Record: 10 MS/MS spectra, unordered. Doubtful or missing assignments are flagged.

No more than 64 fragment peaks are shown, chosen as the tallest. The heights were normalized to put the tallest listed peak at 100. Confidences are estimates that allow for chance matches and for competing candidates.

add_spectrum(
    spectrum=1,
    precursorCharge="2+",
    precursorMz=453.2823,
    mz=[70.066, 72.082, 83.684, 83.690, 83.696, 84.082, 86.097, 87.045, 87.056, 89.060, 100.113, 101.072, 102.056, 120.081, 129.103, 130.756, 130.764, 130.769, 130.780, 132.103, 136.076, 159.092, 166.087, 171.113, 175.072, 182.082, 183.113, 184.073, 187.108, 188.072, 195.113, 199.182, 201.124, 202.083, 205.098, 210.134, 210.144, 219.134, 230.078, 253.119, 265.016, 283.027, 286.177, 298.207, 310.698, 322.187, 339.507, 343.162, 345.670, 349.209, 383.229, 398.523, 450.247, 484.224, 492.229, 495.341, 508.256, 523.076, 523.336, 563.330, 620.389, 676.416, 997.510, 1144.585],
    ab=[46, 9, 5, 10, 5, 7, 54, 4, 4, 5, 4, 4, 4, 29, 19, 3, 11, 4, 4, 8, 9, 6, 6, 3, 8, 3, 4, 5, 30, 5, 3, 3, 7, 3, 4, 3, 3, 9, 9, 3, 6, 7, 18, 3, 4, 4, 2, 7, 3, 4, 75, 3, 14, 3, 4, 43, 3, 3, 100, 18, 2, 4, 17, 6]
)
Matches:
1. RLGPVPPGL | low
Peaks accounted for: 523.34 b5 | 383.23 y4 | 86.10 imm. L/I | 70.07 imm. P | 495.34 a5 | 286.18 y3 | 72.08 imm. V | 132.10 y1 | 310.70 b6(2+) | 171.11 y2-18 | 195.11 PP internal | 620.39 b6

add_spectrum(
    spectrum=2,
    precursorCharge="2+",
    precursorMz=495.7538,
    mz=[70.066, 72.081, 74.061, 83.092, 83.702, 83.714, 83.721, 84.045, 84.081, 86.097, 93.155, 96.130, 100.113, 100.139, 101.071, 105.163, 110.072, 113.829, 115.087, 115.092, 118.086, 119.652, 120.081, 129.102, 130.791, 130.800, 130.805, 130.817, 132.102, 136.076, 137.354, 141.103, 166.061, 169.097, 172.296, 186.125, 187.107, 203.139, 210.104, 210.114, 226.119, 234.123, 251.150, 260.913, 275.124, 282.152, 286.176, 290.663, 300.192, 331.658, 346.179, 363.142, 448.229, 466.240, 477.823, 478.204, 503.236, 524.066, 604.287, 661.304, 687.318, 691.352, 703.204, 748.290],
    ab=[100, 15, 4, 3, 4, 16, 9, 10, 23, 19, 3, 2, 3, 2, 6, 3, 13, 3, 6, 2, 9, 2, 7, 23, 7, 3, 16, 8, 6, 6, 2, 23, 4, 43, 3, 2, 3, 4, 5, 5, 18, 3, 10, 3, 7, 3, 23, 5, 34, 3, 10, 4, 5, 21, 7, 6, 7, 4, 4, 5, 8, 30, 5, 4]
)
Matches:
1. HHDLTTPAV | low
Peaks accounted for: 70.07 imm. P | 286.18 y3 | 86.10 imm. L/I | 72.08 imm. V | 110.07 imm. H | 118.09 y1 | 687.32 b6-18 | 503.24 b4 | 275.12 b2 | 604.29 b5 | 74.06 imm. T

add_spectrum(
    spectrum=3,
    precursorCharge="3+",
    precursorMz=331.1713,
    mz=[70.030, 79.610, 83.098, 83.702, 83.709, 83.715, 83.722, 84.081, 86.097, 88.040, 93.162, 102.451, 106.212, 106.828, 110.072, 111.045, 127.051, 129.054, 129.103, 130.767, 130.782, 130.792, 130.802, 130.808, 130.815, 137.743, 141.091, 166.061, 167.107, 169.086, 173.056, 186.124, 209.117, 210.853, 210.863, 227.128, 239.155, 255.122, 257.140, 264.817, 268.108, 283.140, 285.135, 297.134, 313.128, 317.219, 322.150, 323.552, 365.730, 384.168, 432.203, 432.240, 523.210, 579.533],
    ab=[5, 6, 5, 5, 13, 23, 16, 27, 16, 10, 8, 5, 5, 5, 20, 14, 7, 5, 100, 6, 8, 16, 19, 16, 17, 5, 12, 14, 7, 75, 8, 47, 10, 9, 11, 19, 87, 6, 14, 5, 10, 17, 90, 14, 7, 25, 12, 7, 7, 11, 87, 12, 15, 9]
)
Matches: unassigned

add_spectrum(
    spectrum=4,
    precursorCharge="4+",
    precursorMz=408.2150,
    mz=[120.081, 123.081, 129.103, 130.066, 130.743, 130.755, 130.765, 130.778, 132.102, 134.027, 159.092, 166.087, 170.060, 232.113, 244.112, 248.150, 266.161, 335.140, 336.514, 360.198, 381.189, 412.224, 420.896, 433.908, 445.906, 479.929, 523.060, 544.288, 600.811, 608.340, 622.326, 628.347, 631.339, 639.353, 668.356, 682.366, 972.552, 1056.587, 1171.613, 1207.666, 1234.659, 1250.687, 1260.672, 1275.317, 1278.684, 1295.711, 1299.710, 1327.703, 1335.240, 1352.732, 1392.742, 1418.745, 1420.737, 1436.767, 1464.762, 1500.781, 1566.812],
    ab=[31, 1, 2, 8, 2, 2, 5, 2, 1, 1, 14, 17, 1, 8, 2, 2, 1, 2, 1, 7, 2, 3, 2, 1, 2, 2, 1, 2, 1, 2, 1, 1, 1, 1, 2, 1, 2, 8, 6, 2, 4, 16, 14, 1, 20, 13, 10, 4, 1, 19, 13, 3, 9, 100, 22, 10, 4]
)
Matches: none found

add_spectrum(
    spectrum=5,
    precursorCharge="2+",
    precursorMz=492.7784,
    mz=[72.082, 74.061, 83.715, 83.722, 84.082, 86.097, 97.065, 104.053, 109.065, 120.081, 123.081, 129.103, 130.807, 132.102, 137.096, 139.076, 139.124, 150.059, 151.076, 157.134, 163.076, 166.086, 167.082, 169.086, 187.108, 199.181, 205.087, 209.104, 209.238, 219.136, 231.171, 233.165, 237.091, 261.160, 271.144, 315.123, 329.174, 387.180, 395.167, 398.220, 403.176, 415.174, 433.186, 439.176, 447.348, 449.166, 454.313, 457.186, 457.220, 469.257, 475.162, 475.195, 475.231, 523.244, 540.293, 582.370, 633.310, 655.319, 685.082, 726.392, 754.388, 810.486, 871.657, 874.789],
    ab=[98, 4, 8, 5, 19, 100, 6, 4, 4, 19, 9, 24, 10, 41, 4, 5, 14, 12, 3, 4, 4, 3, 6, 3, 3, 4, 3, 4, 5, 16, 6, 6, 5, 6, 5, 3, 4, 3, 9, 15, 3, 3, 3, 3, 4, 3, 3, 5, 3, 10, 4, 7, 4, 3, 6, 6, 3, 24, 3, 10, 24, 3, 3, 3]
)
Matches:
1. FLHAADVVL | very high
Explained intensity: 58%; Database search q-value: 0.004
Peaks accounted for: 86.10 imm. L/I | 72.08 imm. V | 132.10 y1 | 655.32 b6 | 754.39 b7 | 120.08 imm. F | 398.22 b3 | 469.26 b4 | 726.39 a7 | 395.17 HAAD internal | 231.17 y2 | 233.17 a2 | 540.29 b5 | 261.16 b2 | 209.10 HA internal

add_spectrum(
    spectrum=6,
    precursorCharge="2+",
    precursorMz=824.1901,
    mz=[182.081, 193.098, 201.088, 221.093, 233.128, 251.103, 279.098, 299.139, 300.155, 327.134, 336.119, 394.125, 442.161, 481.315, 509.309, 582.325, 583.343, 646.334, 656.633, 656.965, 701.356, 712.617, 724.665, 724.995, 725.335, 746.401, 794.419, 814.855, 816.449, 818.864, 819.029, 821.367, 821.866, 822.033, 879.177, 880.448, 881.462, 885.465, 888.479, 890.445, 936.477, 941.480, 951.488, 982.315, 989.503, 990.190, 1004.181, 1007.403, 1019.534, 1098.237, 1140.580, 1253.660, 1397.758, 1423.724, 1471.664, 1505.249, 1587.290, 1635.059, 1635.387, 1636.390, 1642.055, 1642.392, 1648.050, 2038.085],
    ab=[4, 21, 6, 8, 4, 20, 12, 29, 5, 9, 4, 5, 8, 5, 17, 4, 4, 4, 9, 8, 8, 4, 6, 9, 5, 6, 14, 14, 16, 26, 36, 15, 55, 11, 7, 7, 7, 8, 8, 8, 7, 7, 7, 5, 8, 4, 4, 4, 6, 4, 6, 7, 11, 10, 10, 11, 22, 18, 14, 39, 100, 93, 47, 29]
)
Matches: none found

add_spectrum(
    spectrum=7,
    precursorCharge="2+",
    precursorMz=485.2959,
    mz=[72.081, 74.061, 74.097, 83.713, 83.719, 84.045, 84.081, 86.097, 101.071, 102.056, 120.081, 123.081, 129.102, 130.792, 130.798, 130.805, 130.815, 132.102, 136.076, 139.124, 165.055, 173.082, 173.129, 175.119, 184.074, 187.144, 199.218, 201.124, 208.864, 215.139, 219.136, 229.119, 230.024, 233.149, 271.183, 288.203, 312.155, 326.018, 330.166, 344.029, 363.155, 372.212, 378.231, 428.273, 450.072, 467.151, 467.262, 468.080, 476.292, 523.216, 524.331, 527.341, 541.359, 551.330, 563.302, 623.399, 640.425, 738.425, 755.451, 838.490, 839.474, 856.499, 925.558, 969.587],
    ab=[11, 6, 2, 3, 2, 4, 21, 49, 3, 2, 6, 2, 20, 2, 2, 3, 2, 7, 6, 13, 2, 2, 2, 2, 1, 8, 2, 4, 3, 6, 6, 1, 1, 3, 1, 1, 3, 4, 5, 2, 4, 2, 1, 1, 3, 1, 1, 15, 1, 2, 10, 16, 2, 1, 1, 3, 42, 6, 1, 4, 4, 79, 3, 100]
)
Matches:
1. ITDVPRRI | high
Explained intensity: 66%; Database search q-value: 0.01
Peaks accounted for: 969.59 parent | 856.50 y7 | 86.10 imm. L/I | 640.43 y5 | 72.08 imm. V | 524.33 y4-17 | 187.14 a2 | 132.10 y1 | 738.43 y6-17 | 215.14 b2 | 74.06 imm. T | 330.17 b3 | 839.47 y7-17 | 838.49 b7 | 312.16 b3-18 | 623.40 y5-17 | 541.36 y4 | 271.18 y4(2+) | 378.23 y6(2+) | 755.45 y6 | 288.20 y2 | 476.29 parent-18(2+)

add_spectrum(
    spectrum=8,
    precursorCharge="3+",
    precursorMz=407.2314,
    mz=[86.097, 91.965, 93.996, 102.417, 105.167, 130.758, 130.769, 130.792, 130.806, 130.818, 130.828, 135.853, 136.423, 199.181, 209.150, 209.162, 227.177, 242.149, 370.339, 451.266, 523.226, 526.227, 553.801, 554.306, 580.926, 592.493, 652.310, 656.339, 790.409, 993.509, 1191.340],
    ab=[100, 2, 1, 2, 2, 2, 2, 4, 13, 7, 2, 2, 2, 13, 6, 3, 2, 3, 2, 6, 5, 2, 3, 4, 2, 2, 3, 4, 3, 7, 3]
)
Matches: unassigned

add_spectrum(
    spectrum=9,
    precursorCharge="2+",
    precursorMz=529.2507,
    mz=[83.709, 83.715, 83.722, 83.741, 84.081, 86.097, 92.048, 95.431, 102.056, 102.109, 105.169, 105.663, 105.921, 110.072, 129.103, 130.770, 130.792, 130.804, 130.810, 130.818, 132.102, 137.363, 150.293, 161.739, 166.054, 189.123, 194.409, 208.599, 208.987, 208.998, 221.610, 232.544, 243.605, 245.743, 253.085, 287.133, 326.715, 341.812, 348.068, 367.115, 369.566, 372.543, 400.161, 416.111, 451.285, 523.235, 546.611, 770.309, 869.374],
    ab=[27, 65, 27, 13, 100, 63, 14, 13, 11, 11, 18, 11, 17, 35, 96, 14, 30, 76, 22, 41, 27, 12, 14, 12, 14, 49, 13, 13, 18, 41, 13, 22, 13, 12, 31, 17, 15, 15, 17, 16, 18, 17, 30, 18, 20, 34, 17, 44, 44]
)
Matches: unassigned

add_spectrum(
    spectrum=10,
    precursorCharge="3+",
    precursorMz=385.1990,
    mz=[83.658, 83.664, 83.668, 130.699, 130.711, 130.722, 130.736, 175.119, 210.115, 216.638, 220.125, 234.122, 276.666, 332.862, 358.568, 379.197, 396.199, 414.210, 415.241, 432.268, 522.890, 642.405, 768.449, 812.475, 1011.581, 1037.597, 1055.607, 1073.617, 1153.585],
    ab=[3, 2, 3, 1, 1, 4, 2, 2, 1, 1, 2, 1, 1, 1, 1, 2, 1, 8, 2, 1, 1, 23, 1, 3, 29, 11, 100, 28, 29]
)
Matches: no peptide assigned

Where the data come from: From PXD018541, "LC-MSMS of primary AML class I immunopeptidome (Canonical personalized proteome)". The material is from Homo sapiens. About 98 million thawed leukemic blasts were snap-frozen. MHC class I peptides were immunopurified and analysed by label-free LC-MS/MS on a Q Exactive HF, mostly in two technical replicates per sample. The workflow contained no protease digestion step. Analysis was carried out on Q Exactive HF.